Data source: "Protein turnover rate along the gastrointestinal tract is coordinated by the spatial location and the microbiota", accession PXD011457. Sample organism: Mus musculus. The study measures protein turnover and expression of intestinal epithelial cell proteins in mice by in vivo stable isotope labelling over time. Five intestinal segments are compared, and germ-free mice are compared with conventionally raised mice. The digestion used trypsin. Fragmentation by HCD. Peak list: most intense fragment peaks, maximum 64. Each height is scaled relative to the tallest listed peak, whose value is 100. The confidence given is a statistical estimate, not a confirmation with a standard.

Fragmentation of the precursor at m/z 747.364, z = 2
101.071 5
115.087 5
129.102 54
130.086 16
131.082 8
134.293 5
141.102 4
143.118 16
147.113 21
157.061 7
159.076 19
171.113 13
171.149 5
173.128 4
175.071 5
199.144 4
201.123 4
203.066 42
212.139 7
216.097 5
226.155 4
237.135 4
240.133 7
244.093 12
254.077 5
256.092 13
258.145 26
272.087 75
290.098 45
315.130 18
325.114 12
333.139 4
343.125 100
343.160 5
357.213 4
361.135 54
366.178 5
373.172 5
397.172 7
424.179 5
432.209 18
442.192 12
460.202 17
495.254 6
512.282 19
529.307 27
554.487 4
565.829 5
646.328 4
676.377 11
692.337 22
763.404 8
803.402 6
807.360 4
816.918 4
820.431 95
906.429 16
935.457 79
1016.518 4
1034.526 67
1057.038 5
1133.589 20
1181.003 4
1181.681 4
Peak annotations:
| m/z | ion |
|---|---|
| 147.113 | y1 |
| 529.307 | y4 |
| 676.377 | y5 |
| 763.404 | y6 |
| 820.431 | y7 |
| 935.457 | y8 |
| 1034.526 | y9 |
| 1133.589 | y10 |
| 646.328 | y12(2+) |
| 203.066 | b2 |
| 290.098 | b3 |
| 361.135 | b4 |
| 460.202 | b5 |
| 129.102 | y1-H2O |
| 130.086 | y1-NH3 |
| 258.145 | y2-H2O |
| 512.282 | y4-NH3 |
| 803.402 | y7-NH3 |
| 1016.518 | y9-H2O |
| 272.087 | b3-H2O |
| 343.125 | b4-H2O |
| 442.192 | b5-H2O |
| 175.071 | a2 |
| 333.139 | a4 |
| 432.209 | a5 |
| 131.082 | internal-SA-CO |
| 143.118 | internal-AV-CO |
| 159.076 | internal-SA |
| 171.113 | internal-AV |
| 171.149 | internal-VV-CO |
| 199.144 | internal-VV |
| 357.213 | internal-SAVV |
| 373.172 | internal-DSAV |
Assignment: SDSAVVDGSFPREK (prob. 0.99)
Modified residues: none
Explained intensity: 81%
Bonds covered: 10 of 13
Observed mass: 1492.713 Da
Stretches of unproven order: S1-D2, P11-E13